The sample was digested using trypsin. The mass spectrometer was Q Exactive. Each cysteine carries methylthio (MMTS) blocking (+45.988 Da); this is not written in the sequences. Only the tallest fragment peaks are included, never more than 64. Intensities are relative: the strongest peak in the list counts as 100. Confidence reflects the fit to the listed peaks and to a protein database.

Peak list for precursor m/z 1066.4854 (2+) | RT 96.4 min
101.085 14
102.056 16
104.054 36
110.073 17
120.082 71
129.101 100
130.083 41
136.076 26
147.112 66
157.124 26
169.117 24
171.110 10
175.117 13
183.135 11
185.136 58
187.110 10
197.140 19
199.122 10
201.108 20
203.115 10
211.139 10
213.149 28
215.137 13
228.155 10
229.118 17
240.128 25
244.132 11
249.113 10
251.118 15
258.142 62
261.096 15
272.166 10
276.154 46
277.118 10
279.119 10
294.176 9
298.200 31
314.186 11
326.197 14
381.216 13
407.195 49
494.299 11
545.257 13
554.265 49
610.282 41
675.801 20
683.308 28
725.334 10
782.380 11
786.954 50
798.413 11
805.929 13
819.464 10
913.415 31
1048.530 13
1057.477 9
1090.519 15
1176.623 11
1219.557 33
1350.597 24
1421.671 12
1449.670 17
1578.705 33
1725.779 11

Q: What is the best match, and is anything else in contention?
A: LAEQAERYEEMVEFMEK
Chance of being right: 99%

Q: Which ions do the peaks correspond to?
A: 102.06 Imm-E | 104.05 Imm-M | 120.08 Imm-F | 129.10 y(1)-H2O | 136.08 Imm-Y | 147.11 y(1) | 229.12 int VE | 258.14 y(2)-H2O | 276.15 y(2) | 277.12 int EF | 407.20 y(3) | 554.27 y(4) | 610.28 b(10)^2 | 675.80 b(11)^2 | 683.31 y(5) | 725.33 b(12)^2 | 782.38 y(6) | 798.41 b(7) | 913.42 y(7) | 1057.48 precursor-H2O^2 | 1090.52 b(9) | 1219.56 b(10) | 1350.60 b(11) | 1421.67 a(12) | 1449.67 b(12) | 1578.71 b(13) | 1725.78 b(14)

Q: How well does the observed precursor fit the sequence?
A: The calculated m/z comes out at 1066.4874, for an error of -1.8 ppm.

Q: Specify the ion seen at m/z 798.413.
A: The ion observed at m/z 798.413 is b(7). It represents the first 7 residues (LAEQAER), charge 1+.